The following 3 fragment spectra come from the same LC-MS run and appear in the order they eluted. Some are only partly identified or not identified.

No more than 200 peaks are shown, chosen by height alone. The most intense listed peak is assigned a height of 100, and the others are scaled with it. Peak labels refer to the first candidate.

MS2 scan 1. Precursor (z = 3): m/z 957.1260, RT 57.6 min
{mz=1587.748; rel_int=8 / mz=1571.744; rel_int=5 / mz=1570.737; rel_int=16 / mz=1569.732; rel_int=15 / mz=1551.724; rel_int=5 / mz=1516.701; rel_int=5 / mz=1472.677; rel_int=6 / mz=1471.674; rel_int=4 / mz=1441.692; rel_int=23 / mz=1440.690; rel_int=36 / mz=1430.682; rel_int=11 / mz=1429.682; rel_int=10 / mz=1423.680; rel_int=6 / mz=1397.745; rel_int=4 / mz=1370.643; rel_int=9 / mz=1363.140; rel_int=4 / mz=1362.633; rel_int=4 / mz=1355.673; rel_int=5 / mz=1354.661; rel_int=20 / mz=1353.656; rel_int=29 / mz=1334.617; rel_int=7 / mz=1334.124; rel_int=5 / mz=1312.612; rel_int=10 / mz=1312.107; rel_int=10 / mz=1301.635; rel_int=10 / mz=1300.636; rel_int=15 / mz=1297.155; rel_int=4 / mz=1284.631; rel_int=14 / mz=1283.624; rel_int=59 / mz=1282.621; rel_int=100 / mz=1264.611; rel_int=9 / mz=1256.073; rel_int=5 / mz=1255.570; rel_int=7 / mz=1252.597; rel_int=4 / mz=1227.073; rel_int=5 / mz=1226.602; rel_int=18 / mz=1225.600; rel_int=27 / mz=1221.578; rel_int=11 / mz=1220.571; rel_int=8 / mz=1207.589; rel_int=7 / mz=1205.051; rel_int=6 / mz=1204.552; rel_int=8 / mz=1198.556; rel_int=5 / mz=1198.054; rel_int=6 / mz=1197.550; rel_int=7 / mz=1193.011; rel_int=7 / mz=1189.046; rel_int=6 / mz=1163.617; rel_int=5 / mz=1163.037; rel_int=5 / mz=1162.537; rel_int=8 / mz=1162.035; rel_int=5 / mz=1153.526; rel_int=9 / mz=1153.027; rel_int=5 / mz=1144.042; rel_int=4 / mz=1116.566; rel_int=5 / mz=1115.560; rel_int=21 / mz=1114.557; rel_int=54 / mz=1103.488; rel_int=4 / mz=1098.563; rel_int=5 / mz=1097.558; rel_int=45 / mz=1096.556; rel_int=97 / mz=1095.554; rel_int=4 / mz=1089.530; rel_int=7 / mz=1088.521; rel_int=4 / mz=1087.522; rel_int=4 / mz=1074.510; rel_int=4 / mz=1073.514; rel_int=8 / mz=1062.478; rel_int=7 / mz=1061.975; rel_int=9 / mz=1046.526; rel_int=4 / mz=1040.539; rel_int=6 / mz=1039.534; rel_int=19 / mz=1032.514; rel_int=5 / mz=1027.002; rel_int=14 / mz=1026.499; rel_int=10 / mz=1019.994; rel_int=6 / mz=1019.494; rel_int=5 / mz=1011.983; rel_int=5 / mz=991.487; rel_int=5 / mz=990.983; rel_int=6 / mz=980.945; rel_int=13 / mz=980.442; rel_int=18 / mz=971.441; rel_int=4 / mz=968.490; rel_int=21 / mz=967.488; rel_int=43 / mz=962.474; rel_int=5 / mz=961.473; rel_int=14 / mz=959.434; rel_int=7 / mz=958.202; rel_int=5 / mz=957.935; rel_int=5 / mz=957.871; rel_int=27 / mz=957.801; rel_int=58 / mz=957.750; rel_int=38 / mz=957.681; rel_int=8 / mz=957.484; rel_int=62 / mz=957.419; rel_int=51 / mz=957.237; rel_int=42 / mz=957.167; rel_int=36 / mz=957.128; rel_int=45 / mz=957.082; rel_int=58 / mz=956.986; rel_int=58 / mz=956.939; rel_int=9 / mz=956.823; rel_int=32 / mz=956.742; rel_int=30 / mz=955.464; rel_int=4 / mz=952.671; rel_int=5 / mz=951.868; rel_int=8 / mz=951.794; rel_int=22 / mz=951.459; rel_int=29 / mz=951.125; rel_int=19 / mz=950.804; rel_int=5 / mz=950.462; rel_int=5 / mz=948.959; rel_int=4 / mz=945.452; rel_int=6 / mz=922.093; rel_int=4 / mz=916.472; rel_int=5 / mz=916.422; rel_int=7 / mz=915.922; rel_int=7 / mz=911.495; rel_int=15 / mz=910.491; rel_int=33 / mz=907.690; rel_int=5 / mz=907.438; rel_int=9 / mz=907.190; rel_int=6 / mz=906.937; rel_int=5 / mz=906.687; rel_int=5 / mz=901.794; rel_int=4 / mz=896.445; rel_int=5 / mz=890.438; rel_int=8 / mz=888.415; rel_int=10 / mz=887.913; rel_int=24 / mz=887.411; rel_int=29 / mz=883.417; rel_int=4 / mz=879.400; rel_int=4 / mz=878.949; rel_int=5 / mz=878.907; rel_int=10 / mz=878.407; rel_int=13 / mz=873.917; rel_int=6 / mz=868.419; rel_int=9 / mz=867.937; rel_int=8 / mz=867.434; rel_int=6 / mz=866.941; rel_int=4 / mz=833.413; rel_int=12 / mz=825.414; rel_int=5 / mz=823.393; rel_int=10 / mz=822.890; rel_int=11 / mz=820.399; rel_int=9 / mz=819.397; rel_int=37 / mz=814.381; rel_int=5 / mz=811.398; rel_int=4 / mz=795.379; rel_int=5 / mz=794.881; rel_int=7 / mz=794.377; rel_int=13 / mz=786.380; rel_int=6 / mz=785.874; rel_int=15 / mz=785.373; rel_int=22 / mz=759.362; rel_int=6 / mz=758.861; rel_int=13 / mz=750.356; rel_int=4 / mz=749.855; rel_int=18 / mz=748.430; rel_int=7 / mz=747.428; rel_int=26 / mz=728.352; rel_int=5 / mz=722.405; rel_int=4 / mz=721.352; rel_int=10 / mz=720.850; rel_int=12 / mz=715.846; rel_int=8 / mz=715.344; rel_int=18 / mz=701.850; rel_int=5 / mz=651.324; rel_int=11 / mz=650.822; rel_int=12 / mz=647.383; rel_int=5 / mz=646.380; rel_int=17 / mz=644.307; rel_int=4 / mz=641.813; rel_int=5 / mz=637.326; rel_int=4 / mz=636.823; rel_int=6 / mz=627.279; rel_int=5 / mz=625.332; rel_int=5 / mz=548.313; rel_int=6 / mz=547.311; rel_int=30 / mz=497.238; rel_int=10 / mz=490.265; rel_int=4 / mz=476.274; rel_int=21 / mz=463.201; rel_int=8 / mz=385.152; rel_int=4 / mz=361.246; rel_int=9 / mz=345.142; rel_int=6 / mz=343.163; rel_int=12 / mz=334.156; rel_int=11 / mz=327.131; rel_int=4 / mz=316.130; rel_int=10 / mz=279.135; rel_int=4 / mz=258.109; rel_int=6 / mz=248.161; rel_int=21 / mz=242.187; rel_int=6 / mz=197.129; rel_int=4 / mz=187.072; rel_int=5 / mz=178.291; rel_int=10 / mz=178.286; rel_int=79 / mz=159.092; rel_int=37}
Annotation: 248.161 y2, 361.246 y3, 476.274 y4, 547.311 y5, 646.380 y6, 747.428 y7, 910.491 y8, 1039.534 y9, 1096.556 y10, 1225.600 y11, 1282.621 y12, 641.813 y12^2+, 1353.656 y13, 1440.690 y14, 720.850 y14^2+, 1569.732 y15, 785.373 y15^2+, 878.407 y16^2+, 343.163 b4, 811.398 b8, 868.419 b9, 967.488 b10, 1114.557 b11, 1300.636 b12, 650.822 b12^2+, 1429.682 b13, 715.344 b13^2+, 1516.701 b14, 758.861 b14^2+, 1587.748 b15, 794.377 b15^2+, 822.890 b16^2+, 887.411 b17^2+, 915.922 b18^2+, 980.442 b19^2+, 1061.975 b20^2+, 1162.035 b22^2+, 1197.550 b23^2+, 1207.589 y11-H2O, 1264.611 y12-H2O, 1551.724 y15-H2O, 950.462 b10-NH3, 749.855 b14-H2O^2+, 814.381 b16-NH3^2+, 971.441 b19-H2O^2+, 1103.488 b21-H2O^2+, 1153.027 b22-H2O^2+, 1153.526 b22-NH3^2+, 1189.046 b23-NH3^2+, 951.125 precursor-H2O^3+, 957.128 precursor^3+, 187.072 GE internal, 258.109 AGE internal, 316.130 WE internal, 334.156 FW internal, 345.142 ESAG internal, 463.201 FWE internal, 497.238 PENGV internal, 644.307 PENGVF internal, 159.092 imm(W), 548.313 y5 M+1, 647.383 y6 M+1, 651.324 b12^2+ M+1, 715.846 b13^2+ M+1, 721.352 y14^2+ M+1, 748.430 y7 M+1, 750.356 b14-H2O^2+ M+1, 759.362 b14^2+ M+1, 785.874 y15^2+ M+1, 786.380 y15^2+ M+2, 794.881 b15^2+ M+1, 795.379 b15^2+ M+2, 823.393 b16^2+ M+1, 878.907 y16^2+ M+1, 887.913 b17^2+ M+1, 888.415 b17^2+ M+2, 911.495 y8 M+1, 916.422 b18^2+ M+1, 951.459 precursor-H2O^3+ M+1, 951.794 precursor-H2O^3+ M+2, 968.490 b10 M+1, 980.945 b19^2+ M+1, 1040.539 y9 M+1, 1062.478 b20^2+ M+1, 1097.558 y10 M+1, 1098.563 y10 M+2, 1115.560 b11 M+1, 1116.566 b11 M+2, 1162.537 b22^2+ M+1, 1163.037 b22^2+ M+2, 1198.054 b23^2+ M+1, 1198.556 b23^2+ M+2, 1226.602 y11 M+1, 1283.624 y12 M+1, 1284.631 y12 M+2, 1301.635 b12 M+1, 1354.661 y13 M+1, 1355.673 y13 M+2, 1430.682 b13 M+1, 1441.692 y14 M+1, 1570.737 y15 M+1, 1571.744 y15 M+2
Potential peptides: {"AAGE[Methyl]KPENGVFWESAGEGEYTVADITK": "likely", "AAGEKPE[Methyl]NGVFWESAGEGEYTVADITK": "long shot"}
The doubt is over which residue is modified.

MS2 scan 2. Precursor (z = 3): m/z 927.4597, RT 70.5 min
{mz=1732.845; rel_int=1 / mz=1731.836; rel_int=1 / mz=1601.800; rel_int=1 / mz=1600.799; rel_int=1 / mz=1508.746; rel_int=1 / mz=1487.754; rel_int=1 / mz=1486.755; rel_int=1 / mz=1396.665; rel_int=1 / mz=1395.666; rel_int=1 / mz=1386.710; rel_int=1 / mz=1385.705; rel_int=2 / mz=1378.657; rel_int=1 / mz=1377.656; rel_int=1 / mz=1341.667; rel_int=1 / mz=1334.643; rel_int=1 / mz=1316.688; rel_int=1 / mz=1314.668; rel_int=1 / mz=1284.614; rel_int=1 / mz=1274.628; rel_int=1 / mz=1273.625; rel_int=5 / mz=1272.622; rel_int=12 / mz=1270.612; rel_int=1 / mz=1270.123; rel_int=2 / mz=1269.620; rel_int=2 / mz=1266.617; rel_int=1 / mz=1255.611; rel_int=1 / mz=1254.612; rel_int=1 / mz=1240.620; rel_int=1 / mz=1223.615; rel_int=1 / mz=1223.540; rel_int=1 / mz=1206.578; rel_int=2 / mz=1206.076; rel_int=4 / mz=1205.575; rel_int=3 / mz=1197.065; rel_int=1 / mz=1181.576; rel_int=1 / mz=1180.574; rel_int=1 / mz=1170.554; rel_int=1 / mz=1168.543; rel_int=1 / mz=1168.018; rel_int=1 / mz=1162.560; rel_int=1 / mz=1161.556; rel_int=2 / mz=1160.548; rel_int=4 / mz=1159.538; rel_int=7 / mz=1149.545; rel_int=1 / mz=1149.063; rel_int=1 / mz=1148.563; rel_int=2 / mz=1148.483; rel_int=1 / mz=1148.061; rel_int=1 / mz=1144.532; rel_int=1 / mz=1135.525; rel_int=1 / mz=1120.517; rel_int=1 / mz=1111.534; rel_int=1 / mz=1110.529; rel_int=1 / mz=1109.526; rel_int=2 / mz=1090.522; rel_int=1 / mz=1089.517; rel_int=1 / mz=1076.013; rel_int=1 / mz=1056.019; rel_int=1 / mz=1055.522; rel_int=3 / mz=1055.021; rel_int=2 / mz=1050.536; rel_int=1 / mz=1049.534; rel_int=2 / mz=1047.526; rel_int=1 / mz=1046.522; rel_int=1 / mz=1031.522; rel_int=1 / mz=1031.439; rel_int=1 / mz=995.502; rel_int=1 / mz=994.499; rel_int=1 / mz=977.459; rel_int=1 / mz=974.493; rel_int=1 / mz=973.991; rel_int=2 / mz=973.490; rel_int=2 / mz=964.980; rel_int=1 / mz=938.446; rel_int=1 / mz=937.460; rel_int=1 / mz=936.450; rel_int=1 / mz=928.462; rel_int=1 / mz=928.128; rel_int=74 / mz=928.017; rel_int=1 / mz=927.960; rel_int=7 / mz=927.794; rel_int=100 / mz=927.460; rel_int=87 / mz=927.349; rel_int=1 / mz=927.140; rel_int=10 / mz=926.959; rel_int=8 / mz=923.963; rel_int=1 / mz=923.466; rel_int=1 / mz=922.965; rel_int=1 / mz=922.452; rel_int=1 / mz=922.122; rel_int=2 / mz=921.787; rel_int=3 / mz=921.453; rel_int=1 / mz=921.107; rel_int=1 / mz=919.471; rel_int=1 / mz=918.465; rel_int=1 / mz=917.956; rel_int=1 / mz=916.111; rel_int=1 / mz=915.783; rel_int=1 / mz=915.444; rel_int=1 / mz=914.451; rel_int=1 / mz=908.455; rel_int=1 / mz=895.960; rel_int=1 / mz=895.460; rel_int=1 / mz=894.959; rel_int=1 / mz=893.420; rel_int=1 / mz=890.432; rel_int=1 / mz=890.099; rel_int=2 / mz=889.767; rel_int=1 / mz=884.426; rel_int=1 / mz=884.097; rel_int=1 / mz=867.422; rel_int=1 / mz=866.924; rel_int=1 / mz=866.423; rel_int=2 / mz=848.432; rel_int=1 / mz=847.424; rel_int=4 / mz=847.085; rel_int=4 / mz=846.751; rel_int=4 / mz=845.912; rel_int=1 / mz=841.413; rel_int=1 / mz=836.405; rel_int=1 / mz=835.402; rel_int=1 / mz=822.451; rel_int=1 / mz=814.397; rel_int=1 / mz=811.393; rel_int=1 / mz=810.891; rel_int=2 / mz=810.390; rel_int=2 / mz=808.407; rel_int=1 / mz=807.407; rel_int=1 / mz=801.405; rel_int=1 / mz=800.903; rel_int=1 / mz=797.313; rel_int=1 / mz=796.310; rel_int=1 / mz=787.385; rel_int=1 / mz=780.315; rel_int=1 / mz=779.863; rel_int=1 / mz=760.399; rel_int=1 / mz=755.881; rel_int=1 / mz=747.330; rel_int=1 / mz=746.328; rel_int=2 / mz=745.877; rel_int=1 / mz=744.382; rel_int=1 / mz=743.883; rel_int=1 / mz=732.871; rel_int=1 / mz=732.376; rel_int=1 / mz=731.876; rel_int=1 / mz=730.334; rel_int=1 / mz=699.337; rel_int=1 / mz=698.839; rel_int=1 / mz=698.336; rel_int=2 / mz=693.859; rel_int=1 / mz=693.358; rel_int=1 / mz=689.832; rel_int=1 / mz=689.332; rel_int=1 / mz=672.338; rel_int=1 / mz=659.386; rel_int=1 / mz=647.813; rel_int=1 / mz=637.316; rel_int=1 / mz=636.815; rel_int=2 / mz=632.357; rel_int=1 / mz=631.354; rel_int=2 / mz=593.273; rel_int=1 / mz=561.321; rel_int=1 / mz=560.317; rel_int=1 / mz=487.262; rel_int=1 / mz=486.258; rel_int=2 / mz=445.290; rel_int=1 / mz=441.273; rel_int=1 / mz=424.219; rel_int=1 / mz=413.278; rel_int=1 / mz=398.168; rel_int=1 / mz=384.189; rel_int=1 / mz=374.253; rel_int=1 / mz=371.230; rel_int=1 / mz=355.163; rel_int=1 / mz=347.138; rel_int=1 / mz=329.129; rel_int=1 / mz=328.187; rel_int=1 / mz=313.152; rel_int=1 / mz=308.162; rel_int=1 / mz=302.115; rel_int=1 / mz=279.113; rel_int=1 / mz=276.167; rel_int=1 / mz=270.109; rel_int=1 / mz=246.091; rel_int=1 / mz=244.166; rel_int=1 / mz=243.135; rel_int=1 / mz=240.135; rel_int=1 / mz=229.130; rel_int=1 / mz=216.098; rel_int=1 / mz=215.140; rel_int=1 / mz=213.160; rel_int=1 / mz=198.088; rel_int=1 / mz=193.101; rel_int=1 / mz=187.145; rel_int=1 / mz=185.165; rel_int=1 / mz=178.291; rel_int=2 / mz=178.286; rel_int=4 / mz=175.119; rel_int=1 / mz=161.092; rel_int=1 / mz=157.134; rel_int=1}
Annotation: 374.253 y3, 445.290 y4, 560.317 y5, 631.354 y6, 760.399 y7, 424.219 y8^2+, 918.465 y9, 1159.538 y12, 1272.622 y13, 636.815 y13^2+, 1385.705 y14, 693.358 y14^2+, 1486.755 y15, 743.883 y15^2+, 1600.799 y16, 800.903 y16^2+, 1731.836 y17, 866.423 y17^2+, 922.965 y18^2+, 973.490 y19^2+, 1055.021 y20^2+, 1148.061 y21^2+, 1205.575 y22^2+, 1269.620 y23^2+, 846.751 y23^3+, 889.767 y24^3+, 243.135 b2, 371.230 b3, 486.258 b4, 672.338 b5, 835.402 b6, 936.450 b7, 1049.534 b8, 1180.574 b9, 647.813 b10^2+, 1395.666 b11, 698.336 b11^2+, 1508.746 b12, 1168.543 b21^2+, 1254.612 y13-H2O, 914.451 y18-NH3^2+, 964.980 y19-NH3^2+, 1197.065 y22-NH3^2+, 1031.522 b8-H2O, 1377.656 b11-H2O, 689.332 b11-H2O^2+, 745.877 b12-H2O^2+, 215.140 a2, 807.407 a6, 908.455 a7, 921.453 precursor-H2O^3+, 921.787 precursor-NH3^3+, 927.460 precursor^3+, 198.088 NT-H2O internal, 216.098 NT internal, 246.091 MN internal, 302.115 DW internal, 329.129 MNT-H2O internal, 347.138 MNT internal, 355.163 IN[Ammonia-loss]GS internal, 593.273 KDWY internal, 487.262 b4 M+1, 561.321 y5 M+1, 632.357 y6 M+1, 637.316 y13^2+ M+1, 689.832 b11-H2O^2+ M+1, 693.859 y14^2+ M+1, 698.839 b11^2+ M+1, 699.337 b11^2+ M+2, 744.382 y15^2+ M+1, 801.405 y16^2+ M+1, 808.407 a6 M+1, 836.405 b6 M+1, 847.085 y23^3+ M+1, 847.424 y23^3+ M+2, 866.924 y17^2+ M+1, 867.422 y17^2+ M+2, 890.099 y24^3+ M+1, 890.432 y24^3+ M+2, 919.471 y9 M+1, 922.122 precursor-NH3^3+ M+1, 922.452 precursor-NH3^3+ M+2, 923.466 y18^2+ M+1, 923.963 y18^2+ M+2, 927.794 precursor^3+ M+1, 928.128 precursor^3+ M+2, 928.462 precursor^3+ M+3, 937.460 b7 M+1, 973.991 y19^2+ M+1, 974.493 y19^2+ M+2, 1050.536 b8 M+1, 1055.522 y20^2+ M+1, 1056.019 y20^2+ M+2, 1148.563 y21^2+ M+1, 1149.063 y21^2+ M+2, 1160.548 y12 M+1, 1161.556 y12 M+2, 1162.560 y12 M+3, 1181.576 b9 M+1, 1206.076 y22^2+ M+1, 1206.578 y22^2+ M+2, 1255.611 y13-H2O M+1, 1270.123 y23^2+ M+1, 1273.625 y13 M+1, 1274.628 y13 M+2, 1378.657 b11-H2O M+1, 1386.710 y14 M+1, 1396.665 b11 M+1, 1487.754 y15 M+1, 1601.800 y16 M+1, 1732.845 y17 M+1
Potential peptides: {"IEKDWYTLMNTIIN[Ammonia-loss]GSASEADAARK": "likely"}

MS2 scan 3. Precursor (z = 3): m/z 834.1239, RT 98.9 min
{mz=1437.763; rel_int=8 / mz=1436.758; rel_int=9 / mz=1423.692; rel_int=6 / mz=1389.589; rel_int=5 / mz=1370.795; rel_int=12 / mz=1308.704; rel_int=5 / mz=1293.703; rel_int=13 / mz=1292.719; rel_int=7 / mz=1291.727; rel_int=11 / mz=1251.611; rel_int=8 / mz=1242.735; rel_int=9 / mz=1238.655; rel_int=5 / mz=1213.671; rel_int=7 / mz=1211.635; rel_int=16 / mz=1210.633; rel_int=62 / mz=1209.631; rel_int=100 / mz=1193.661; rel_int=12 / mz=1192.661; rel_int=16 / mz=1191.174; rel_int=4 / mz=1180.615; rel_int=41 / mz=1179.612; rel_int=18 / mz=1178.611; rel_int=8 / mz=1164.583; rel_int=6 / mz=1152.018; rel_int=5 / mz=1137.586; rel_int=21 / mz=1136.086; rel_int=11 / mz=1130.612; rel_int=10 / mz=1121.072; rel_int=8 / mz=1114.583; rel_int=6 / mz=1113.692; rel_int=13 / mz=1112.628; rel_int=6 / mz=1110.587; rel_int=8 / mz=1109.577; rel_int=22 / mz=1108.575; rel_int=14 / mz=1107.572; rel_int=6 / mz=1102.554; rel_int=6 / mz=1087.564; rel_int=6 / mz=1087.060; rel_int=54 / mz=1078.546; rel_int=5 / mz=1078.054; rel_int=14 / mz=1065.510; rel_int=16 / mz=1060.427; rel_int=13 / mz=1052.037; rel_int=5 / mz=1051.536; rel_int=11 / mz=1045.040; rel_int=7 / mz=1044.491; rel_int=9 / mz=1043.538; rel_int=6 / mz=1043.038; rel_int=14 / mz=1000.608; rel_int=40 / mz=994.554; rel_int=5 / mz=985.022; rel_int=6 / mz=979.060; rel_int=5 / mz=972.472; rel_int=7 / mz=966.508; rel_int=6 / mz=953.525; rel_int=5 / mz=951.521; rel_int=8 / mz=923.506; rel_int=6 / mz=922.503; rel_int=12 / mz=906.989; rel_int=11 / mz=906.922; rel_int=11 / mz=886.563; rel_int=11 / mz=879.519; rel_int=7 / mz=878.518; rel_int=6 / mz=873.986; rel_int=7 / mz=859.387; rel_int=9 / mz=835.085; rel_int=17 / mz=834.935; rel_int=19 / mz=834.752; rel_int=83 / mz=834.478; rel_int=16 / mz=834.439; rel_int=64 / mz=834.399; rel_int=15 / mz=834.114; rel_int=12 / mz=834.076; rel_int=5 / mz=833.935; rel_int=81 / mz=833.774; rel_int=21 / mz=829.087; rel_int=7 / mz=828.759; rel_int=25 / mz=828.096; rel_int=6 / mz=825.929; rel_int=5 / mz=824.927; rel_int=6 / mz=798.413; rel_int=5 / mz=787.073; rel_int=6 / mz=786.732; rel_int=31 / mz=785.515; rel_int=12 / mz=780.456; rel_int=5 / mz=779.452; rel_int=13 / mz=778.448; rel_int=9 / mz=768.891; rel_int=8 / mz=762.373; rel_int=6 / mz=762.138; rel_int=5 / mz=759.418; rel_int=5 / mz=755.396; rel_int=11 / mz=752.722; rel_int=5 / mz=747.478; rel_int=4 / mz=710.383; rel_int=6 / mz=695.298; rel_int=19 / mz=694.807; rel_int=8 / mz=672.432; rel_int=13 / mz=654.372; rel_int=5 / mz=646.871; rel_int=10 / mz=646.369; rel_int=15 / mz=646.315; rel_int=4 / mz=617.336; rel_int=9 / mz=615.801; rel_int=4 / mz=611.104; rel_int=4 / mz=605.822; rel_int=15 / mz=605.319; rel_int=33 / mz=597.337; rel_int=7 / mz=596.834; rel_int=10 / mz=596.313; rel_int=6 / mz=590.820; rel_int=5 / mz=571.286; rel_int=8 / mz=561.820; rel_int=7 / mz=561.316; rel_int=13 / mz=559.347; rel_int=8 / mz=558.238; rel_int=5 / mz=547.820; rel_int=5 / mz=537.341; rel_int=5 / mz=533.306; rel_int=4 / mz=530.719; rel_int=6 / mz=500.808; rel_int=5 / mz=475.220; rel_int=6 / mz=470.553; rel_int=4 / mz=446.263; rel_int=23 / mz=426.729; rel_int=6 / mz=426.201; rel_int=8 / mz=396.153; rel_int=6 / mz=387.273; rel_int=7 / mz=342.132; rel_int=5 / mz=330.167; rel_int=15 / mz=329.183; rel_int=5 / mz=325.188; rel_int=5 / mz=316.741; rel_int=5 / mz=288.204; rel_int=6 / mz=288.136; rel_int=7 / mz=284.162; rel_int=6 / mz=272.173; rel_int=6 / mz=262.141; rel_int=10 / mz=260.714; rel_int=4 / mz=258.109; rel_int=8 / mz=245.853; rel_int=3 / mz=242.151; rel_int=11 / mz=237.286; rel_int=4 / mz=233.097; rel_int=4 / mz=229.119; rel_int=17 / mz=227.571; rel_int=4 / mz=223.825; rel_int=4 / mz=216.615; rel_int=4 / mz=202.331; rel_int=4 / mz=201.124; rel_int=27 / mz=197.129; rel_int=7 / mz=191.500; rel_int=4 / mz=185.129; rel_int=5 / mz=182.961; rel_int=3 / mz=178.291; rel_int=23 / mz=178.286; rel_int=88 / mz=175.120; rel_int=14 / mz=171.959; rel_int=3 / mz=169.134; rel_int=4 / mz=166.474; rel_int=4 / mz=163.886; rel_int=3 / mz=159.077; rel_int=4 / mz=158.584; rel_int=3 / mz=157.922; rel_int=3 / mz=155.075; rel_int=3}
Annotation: 175.120 y1, 922.503 y8, 1209.631 y10, 605.319 y10^2+, 1308.704 y11, 1436.758 y13, 242.151 b2, 755.396 b7, 951.521 b9, 1192.661 b12, 1291.727 b13, 596.313 y10-H2O^2+, 605.822 y10^2+ M+1, 923.506 y8 M+1, 1193.661 b12 M+1, 1210.633 y10 M+1, 1211.635 y10 M+2, 1437.763 y13 M+1
Potential peptides: {"LQESSPLPVLGAVPW[Trp->Kynurenin]SFDLIATR": "long shot"}

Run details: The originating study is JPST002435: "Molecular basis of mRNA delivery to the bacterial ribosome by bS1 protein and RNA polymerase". The sample was obtained from Escherichia coli. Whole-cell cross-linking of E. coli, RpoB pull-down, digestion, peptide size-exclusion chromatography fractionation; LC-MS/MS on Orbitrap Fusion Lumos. The sample: fraction: peptide SEC fraction 7. Enzyme used for proteolysis: trypsin. Spectra were acquired by HCD fragmentation; the instrument was Orbitrap Fusion Lumos.